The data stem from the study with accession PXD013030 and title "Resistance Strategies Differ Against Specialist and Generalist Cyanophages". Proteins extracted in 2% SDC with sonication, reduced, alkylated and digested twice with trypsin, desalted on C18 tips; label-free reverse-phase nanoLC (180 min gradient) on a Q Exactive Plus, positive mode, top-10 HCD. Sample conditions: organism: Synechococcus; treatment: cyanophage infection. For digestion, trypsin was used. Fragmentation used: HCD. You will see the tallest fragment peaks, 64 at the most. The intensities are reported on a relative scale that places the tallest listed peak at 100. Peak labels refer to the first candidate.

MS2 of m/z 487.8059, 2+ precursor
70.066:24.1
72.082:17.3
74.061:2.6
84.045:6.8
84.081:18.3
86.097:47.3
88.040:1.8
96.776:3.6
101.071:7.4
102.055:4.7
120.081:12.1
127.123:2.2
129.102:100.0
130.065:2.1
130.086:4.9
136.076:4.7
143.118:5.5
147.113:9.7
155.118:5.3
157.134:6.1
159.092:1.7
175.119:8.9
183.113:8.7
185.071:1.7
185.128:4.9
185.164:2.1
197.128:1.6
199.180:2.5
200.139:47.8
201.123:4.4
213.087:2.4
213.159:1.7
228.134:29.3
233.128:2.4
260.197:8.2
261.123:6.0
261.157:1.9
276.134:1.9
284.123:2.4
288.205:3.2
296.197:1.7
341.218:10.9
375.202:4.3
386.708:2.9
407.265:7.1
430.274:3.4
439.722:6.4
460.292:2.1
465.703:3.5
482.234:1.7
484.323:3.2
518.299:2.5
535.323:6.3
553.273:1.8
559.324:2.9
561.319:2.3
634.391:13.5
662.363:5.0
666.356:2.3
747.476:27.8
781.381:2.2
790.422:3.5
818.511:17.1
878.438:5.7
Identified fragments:
| m/z | ion |
|---|---|
| 147.113 | y1 +K |
| 260.197 | y2 +I |
| 407.265 | y3 +F |
| 535.323 | y4 +Q |
| 634.391 | y5 +V |
| 747.476 | y6 +I |
| 818.511 | y7 +A |
| 228.134 | b2 +[Carbamidomethyl]-VA |
| 341.218 | b3 +I |
| 130.086 | y1-NH3 |
| 518.299 | y4-NH3 |
| 129.102 | a1 |
| 200.139 | a2 |
| 157.134 | internal-AI-CO |
| 185.128 | internal-AI |
| 185.164 | internal-IV-CO |
| 213.159 | internal-IV |
| 261.157 | internal-FI |
| 276.134 | internal-QF |
| 375.202 | internal-VQF |
| 72.082 | Imm-V |
| 84.045 | Imm-Q-NH3 |
| 84.081 | Imm-K-NH3 |
| 86.097 | Imm-L/I |
| 101.071 | Imm-Q |
| 120.081 | Imm-F |
Ranking:
  [Carbamidomethyl]-VAIVQFIK | 0.85
  something unlisted | 0.15
PTMs: carbamidomethylation on the N-terminus
Precursor error: +1.2 ppm
Cleavages seen: 7 of 7
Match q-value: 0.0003
Observed mass: 973.597 Da